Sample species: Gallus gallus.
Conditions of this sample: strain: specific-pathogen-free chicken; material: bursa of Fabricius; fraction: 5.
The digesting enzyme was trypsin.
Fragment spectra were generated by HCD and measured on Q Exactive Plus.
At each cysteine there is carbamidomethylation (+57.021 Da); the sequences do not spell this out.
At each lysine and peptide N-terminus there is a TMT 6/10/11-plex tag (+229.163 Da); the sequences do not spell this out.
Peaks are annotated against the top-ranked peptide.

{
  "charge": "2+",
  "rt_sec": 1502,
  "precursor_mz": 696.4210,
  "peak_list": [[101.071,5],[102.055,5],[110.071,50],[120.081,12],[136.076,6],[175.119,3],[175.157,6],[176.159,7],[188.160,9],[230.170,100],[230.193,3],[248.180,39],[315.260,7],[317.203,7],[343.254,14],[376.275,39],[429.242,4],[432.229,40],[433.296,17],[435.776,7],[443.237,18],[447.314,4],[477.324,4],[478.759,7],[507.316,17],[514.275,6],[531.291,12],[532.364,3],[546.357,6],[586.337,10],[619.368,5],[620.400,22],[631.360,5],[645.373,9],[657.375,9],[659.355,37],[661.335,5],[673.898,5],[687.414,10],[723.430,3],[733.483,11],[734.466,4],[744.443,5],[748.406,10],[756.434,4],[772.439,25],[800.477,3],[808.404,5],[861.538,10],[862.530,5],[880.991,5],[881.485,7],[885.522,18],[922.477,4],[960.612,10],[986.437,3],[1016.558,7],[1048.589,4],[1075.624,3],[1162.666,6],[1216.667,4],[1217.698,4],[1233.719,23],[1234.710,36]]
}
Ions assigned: {"376.275": "y1 +K", "507.316": "y2 +M", "620.400": "y3 +L", "733.483": "y4 +I", "861.538": "y5 +Q", "960.612": "y6 +V", "1075.624": "y7 +D", "317.203": "b1 +S", "432.229": "b2 +D", "531.291": "b3 +V", "659.355": "b4 +Q", "772.439": "b5 +I", "885.522": "b6 +L", "1016.558": "b7 +M", "631.360": "a4", "744.443": "a5", "687.414": "precursor-H2O++", "101.071": "immonium Q", "230.170": "tag ion"}
Candidate: SDVQILMK
Est. probability: 0.99
PTMs: only the fixed ones
Molecular formula: C56[13C]8H112N12[15N]2O17S
Calculated mass: 1390.8260 Da
Error: +1.1 ppm
Explained intensity: 48%
Cleavages seen: 7 of 7
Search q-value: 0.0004
Organism: Gallus gallus
Order not fixed by the main ion series: none